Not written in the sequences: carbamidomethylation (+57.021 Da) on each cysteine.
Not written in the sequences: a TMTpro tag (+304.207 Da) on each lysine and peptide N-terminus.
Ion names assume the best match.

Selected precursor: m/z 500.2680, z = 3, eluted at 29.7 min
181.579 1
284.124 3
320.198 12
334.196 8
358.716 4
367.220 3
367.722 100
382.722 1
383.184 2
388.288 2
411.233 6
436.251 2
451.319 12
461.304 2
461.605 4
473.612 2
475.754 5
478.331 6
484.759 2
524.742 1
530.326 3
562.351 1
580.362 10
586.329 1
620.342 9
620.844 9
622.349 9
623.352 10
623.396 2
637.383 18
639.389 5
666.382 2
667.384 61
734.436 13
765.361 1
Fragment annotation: y1 451.319 | y2 580.362 | y3 637.383 | y4 734.436 | y4^2 367.722 | y5^2 436.251 | b2 461.304 | b4 765.361 | b4^2 383.184 | b7^2 524.742 | y2-18 562.351 | y4-18^2 358.716 | b3-98 530.326 | b4-98 667.384 | b4-98^2 334.196 | b5-98^2 382.722 | b6-98^2 411.233 | b7-98^2 475.754 | internal PGE 284.124
Best candidate: GVS[Phospho]HPGEK, confident
Mods: phosphorylation on S3
Molecular formula: C50[13C]14H106N13[15N]4O21P
Precursor mass error: -1.1 ppm
Share of listed intensity explained: 76%
Bonds covered: 6 of 7
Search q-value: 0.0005
Organism: Mus musculus
Precursor neutral mass: 1497.782 Da
Residues whose order the peaks leave open: G1-V2

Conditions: The analysed material came from Mus musculus. The sample: material: bone marrow-derived macrophages. Protease for the digest: trypsin. Peptides were fragmented with CID and the spectra were recorded on Orbitrap Eclipse.